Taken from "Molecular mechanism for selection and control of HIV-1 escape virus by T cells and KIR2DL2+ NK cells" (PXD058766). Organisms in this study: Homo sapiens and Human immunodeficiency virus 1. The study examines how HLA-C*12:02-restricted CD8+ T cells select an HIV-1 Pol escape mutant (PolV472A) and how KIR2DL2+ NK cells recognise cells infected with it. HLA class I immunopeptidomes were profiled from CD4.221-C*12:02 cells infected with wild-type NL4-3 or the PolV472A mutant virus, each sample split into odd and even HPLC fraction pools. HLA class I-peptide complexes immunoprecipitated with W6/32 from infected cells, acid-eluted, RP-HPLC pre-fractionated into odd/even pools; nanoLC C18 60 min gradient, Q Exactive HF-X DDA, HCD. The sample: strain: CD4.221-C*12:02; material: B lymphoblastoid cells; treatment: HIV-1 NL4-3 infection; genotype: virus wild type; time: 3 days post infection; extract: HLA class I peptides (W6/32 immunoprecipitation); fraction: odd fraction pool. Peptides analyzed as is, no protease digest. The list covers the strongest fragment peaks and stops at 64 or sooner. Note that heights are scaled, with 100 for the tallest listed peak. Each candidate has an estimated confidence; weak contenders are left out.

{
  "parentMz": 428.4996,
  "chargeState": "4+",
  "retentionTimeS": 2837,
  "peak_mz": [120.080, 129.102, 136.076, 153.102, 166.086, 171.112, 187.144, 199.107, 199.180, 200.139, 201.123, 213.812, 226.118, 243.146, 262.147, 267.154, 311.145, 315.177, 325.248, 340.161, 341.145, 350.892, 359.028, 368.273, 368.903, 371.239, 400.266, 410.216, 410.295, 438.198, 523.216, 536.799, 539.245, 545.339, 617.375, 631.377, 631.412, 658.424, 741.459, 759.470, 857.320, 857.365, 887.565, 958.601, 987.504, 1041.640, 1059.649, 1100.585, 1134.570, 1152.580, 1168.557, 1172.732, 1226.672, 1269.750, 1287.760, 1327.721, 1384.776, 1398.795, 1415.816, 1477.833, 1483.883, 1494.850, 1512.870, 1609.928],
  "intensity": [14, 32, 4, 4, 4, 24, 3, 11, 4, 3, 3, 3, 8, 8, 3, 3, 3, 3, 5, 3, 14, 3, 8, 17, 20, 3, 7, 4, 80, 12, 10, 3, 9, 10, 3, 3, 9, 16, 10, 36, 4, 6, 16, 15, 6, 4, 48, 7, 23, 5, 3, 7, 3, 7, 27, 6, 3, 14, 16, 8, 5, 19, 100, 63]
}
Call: TPPQDITAKTLERIK
Confidence: 99%
Calculated mass: 1709.9676 Da
Matched intensity: 62%
Protein: Multifunctional protein CAD (CAD, P27708)
Protein positions: 1169-1183
Organism: Homo sapiens
Measured neutral mass: 1709.969 Da
Ion assignments: 1512.870: y13+, 1609.928: y14+, 1059.649: y9+, 759.470: y6+, 129.102: y1-H2O+, 1287.760: y11+, 171.112: a2+, 1494.850: y13-H2O+, 887.565: y7+, 658.424: y5+, 1415.816: y12+, 958.601: y8+, 341.145: internal PQD, 1398.795: y12-NH3+, 438.198: internal PPQD, 199.107: b2+, 741.459: y6-H2O+, 545.339: y4+, 539.245: b5+, 226.118: internal PQ, 1269.750: y11-H2O+, 1172.732: y10+, 1041.640: y9-H2O+, 200.139: y3-NH3++